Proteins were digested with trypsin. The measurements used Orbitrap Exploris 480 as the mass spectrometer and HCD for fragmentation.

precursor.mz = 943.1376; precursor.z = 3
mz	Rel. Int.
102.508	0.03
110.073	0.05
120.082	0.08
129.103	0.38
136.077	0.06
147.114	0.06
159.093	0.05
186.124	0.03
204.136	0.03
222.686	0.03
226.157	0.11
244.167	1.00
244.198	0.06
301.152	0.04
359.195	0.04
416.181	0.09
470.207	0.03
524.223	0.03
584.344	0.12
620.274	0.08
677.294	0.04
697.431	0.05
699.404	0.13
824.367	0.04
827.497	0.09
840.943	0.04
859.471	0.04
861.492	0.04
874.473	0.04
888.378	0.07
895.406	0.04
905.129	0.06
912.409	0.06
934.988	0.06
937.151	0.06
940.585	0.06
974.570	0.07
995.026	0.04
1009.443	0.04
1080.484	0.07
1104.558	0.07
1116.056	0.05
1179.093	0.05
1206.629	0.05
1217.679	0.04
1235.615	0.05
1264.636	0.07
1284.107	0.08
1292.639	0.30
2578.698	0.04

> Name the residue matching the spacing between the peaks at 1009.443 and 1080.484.
The peaks are 71.041 apart, matching alanine (A) with residue mass 71.037.

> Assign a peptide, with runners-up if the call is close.
DGKDGFGFNAATGEYEDLIKAGVIDPK (0.99)

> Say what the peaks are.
{"120.082": "Imm-F", "129.103": "y1-H2O", "136.077": "Imm-Y", "147.114": "y1", "186.124": "int(GK)", "226.157": "y2-H2O", "244.167": "y2", "301.152": "b3", "359.195": "y3", "416.181": "b4", "620.274": "b6", "677.294": "b7", "699.404": "y7", "824.367": "b8", "827.497": "y8", "874.473": "y16 2+", "937.151": "precursor-H2O 3+", "940.585": "y9", "1009.443": "b10", "1080.484": "b11", "1104.558": "y21 2+", "1206.629": "y23 2+", "1284.107": "b25-NH3 2+", "1292.639": "b25 2+"}

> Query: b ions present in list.
b3, b4, b6, b7, b8, b10, b11 and b25.

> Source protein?
Chaperonin GroEL (groL, A0A4V0YRB5, Solidesulfovibrio carbinolicus), residues 471 to 497.